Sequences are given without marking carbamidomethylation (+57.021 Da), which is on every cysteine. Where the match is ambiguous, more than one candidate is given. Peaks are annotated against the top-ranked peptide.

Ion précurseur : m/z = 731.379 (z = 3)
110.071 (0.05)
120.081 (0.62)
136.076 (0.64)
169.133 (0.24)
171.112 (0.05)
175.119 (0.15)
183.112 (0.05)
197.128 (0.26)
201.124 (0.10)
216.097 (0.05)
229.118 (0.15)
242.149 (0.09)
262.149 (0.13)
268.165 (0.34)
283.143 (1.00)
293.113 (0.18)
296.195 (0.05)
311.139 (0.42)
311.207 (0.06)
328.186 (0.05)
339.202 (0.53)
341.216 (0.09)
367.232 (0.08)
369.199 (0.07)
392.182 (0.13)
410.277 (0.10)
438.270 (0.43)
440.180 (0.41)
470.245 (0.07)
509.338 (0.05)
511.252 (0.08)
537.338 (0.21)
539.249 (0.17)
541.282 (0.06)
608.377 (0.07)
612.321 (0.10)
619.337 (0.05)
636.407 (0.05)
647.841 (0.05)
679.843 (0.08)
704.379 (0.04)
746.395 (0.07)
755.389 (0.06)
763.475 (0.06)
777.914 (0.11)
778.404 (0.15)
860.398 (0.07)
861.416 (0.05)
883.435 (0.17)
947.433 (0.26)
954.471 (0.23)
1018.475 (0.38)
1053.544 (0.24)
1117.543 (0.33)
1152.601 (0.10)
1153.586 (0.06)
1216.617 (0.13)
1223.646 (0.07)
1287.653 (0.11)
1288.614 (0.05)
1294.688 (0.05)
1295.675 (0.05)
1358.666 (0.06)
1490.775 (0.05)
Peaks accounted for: 175.119 [y1], 369.199 [y3], 470.245 [y4], 541.282 [y5], 612.321 [y6], 860.398 [y8], 947.433 [y9], 1018.475 [y10], 1117.543 [y11], 1216.617 [y12], 1287.653 [y13], 1358.666 [y14], 679.843 [y14 2+], 777.914 [y16 2+], 311.139 [b2], 440.180 [b3], 539.249 [b4], 883.435 [y9-CH4SO], 954.471 [y10-CH4SO], 1053.544 [y11-CH4SO], 1223.646 [y13-CH4SO], 1294.688 [y14-CH4SO], 283.143 [a2], 511.252 [a4], 169.133 [int VP-CO], 171.112 [int VA], 197.128 [int VP], 201.124 [int EV-CO], 229.118 [int EV], 242.149 [int VAA], 268.165 [int PVA], 293.113 [int YE], 296.195 [int VVP], 328.186 [int EVV], 339.202 [int PVAA], 341.216 [int VAAV], 367.232 [int VPVA], 392.182 [int YEV], 438.270 [int PVAAV], 537.338 [int PVAAVV], 110.071 [immonium H], 120.081 [immonium F], 136.076 [immonium Y]
Putative peptide: FYEVVPVAAVVASTM[Oxidation]AATGHR
Confidence: 0.99
Mods: oxidation on M15 | Theoretical neutral mass: 2191.1096 Da | Bond coverage: 16 of 20 | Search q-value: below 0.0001 | Neutral mass: 2191.115 Da | Residues whose order the peaks leave open: F1-Y2, P6-V7, T14-M15, G19-H20

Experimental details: Peptides were produced with trypsin as the protease. The measurements used Q Exactive as the mass spectrometer and HCD for fragmentation.